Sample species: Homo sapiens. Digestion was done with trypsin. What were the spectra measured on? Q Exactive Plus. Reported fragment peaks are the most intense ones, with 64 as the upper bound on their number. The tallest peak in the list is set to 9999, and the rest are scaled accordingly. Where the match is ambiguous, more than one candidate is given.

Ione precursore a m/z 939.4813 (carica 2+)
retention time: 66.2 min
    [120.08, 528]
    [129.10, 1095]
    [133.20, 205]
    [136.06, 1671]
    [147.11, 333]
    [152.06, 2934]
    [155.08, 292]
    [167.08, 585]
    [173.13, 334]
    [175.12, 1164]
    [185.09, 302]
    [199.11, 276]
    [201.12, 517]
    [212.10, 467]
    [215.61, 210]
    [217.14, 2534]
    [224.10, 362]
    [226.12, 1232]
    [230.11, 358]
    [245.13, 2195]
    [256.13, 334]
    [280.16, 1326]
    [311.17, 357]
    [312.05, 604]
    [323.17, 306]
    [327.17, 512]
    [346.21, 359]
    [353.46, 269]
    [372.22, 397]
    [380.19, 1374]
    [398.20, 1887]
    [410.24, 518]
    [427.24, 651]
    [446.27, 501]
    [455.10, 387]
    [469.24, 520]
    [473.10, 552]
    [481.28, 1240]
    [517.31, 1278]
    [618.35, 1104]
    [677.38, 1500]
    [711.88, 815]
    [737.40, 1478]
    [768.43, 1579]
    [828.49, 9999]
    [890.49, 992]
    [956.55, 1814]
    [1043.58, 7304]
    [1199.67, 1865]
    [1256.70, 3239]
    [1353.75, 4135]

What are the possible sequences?
  MLLS(ph)PGGVSQPLTASLAR (99%)

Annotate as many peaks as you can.
175.12: y1; 446.27: y4; 517.31: y5; 618.35: y6; 828.49: y8; 956.55: y9; 1043.58: y10; 1199.67: y12; 1256.70: y13; 1353.75: y14; 677.38: y14^2; 245.13: b2; 711.88: y15-98^2; 768.43: y16-98^2; 427.24: b4-98; 737.40: b8-98; 217.14: a2; 890.49: prec-98^2; 155.08: internal PG; 173.13: internal SL-28; 201.12: internal SL; 212.10: internal PGG; 226.12: internal QP; 311.17: internal PGGV; 398.20: internal PGGVS

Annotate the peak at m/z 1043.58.
The signal at m/z 1043.58 corresponds to y10, namely the last 10 residues (SQPLTASLAR), charge 1+.

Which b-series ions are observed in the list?
b2.

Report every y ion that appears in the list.
y1, y4, y5, y6, y8, y9, y10, y12, y13 and y14.

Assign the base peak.
Assignment for m/z 828.49: y8, i.e. the last 8 residues (PLTASLAR), charge 1+.